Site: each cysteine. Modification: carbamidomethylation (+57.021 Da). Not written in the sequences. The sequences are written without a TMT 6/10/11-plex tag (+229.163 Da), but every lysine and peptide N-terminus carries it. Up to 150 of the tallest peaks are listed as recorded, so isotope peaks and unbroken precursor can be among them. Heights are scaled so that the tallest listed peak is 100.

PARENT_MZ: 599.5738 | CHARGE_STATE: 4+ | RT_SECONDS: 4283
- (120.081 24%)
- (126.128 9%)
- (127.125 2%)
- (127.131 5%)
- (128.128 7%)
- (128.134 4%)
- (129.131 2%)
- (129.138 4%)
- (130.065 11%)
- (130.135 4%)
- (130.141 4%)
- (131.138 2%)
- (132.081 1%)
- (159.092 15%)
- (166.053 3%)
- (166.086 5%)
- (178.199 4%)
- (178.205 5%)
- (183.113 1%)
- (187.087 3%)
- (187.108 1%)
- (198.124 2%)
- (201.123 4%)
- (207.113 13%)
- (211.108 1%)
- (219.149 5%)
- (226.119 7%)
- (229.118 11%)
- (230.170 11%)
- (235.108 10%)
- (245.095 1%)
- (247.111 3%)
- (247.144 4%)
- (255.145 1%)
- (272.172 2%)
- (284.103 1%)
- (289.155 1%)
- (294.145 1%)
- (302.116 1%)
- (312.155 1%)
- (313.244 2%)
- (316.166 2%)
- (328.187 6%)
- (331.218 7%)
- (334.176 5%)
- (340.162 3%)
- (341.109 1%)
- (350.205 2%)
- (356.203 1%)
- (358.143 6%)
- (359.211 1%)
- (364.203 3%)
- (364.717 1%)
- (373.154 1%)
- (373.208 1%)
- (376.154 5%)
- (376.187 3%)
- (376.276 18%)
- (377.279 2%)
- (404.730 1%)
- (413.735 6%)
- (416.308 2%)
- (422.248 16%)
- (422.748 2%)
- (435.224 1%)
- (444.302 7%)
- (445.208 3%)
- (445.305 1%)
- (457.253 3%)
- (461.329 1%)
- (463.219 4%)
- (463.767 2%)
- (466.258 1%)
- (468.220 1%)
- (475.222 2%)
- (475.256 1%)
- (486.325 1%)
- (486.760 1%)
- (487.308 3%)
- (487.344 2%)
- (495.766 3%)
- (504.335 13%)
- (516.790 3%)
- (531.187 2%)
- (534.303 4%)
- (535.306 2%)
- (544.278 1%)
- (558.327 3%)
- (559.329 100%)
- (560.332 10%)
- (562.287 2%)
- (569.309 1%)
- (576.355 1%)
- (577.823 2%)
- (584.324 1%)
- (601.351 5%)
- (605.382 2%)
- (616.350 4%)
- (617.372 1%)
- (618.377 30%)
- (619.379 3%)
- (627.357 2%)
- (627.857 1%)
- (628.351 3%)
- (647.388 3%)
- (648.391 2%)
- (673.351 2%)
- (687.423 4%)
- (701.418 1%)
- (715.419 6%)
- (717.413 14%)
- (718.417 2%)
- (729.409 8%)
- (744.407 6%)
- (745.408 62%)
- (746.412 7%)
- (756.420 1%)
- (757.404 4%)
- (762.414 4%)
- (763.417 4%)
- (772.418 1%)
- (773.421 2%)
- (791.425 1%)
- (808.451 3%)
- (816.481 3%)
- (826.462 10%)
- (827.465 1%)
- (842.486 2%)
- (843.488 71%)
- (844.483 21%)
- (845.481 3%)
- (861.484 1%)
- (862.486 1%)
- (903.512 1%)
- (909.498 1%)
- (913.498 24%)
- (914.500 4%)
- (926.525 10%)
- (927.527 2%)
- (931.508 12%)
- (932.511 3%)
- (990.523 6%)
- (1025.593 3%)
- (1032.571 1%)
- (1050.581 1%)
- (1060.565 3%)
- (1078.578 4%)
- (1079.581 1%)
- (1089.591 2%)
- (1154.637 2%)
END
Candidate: TIDWVSFVEVM[+15.9949]PQNQK (99%)
Modified residues: oxidation on M11
Elemental formula: C103[13C]8H173N23[15N]2O31S
Matched intensity: 79%
Bonds covered: 12 of 15
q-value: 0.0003
Protein match: ATP synthase peripheral stalk subunit d, mitochondrial (Atp5pd, Q9DCX2)
Species: Mus musculus
Residues the ladder does not order: V5-S6, V8-E9, P12-Q13
Peak labels: y1 376.276 | y2 504.335 | y3 618.377 | y5 843.488 | y5++ 422.248 | y6 990.523 | y6++ 495.766 | y7 1089.591 | b1 331.218 | b2 444.302 | b3 559.329 | b4 745.408 | b6 931.508 | b7 1078.578 | y2-H2O 486.325 | y2-NH3 487.308 | y3-NH3 601.351 | y4-NH3 729.409 | y5-NH3++ 413.735 | y6-CH4SO 926.525 | y6-CH4SO++ 463.767 | y7-CH4SO 1025.593 | y8-CH4SO 1154.637 | b5-H2O 826.462 | b6-H2O 913.498 | b7-H2O 1060.565 | a2 416.308 | a4 717.413 | a6 903.512 | a7 1050.581 | VS internal 187.108 | PQ-CO internal 198.124 | ID-CO internal 201.123 | SF-CO internal 207.113 | FV-CO internal 219.149 | PQ internal 226.119 | ID internal 229.118 | SF internal 235.108 | M[+15.9949]P internal 245.095 | VM[+15.9949] internal 247.111 | FV internal 247.144 | DW internal 302.116 | VSF-H2O internal 316.166 | VEV internal 328.187 | VSF internal 334.176 | PQN internal 340.162 | EVM[+15.9949]-H2O internal 358.143 | M[+15.9949]PQ internal 373.154 | EVM[+15.9949] internal 376.154 | FVE internal 376.187 | SFVE internal 463.219 | PQNQ internal 468.220 | VEVM[+15.9949] internal 475.222 | FVEV internal 475.256 | imm F 120.081 | imm W 159.092 | whole tag 230.170 | reporter ion 126.128 | reporter ion 127.125 | reporter ion 127.131 | reporter ion 128.128 | reporter ion 128.134 | reporter ion 129.131 | reporter ion 129.138 | reporter ion 130.135 | reporter ion 130.141 | reporter ion 131.138 | y1 isotope 377.279 | y5++ isotope 422.748 | b2 isotope 445.305 | b3 isotope 560.332 | y3 isotope 619.379 | a4 isotope 718.417 | b4 isotope 746.412 | b5-H2O isotope 827.465 | b6-H2O isotope 914.500 | y6-CH4SO isotope 927.527 | b6 isotope 932.511 | b7 isotope 1079.581

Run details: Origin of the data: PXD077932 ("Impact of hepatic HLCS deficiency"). Sample from Mus musculus. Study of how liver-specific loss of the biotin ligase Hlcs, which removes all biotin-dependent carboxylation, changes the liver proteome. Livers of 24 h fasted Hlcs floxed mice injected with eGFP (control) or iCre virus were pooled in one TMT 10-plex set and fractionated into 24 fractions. Conditions of this sample: run type: fraction series; material: liver; genotype: Hlcs floxed; time: 24 h fasted; tmt mix: eGFP-injected control and iCre-injected Hlcs liver knockout; fraction: 10. The digest was prepared with trypsin. Instrument: Orbitrap Fusion Lumos, HCD.